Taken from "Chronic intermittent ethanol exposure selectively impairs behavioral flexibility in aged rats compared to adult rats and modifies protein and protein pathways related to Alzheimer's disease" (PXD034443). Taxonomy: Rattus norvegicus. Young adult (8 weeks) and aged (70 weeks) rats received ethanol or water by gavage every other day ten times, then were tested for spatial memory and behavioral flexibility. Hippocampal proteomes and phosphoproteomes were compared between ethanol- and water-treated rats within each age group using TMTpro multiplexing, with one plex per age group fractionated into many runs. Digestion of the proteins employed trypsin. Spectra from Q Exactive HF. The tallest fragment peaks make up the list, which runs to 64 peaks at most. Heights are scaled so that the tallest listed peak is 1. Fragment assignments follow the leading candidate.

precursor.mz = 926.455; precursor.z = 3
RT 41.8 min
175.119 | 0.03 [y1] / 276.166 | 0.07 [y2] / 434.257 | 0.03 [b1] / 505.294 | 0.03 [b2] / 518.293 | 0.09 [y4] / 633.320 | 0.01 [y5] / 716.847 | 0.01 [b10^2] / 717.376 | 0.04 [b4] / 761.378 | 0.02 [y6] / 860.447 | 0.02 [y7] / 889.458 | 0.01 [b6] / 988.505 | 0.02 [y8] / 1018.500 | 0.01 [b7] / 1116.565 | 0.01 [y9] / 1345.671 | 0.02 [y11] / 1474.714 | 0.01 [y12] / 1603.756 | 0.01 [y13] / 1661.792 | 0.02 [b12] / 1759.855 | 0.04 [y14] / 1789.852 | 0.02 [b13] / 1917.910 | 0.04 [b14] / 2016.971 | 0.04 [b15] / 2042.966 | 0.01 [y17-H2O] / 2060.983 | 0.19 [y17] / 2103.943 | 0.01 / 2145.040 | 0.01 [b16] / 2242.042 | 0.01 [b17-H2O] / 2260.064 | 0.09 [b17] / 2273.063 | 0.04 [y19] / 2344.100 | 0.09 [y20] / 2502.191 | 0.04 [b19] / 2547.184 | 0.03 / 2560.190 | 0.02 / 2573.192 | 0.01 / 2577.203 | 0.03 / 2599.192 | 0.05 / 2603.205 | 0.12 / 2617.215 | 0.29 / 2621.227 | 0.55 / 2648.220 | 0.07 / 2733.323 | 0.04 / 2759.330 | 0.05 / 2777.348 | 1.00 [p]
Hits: {"[TMTpro]-EAPDTAEREETQQQVQDLETR": 0.99}
Modifications: a TMTpro tag on the N-terminus
Chemical formula: C107[13C]7H186N32[15N]2O46
Theoretical neutral mass: 2776.3436 Da
Share of listed intensity explained: 62%
Bond coverage: 16 of 20
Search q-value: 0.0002
Neutral mass: 2776.343 Da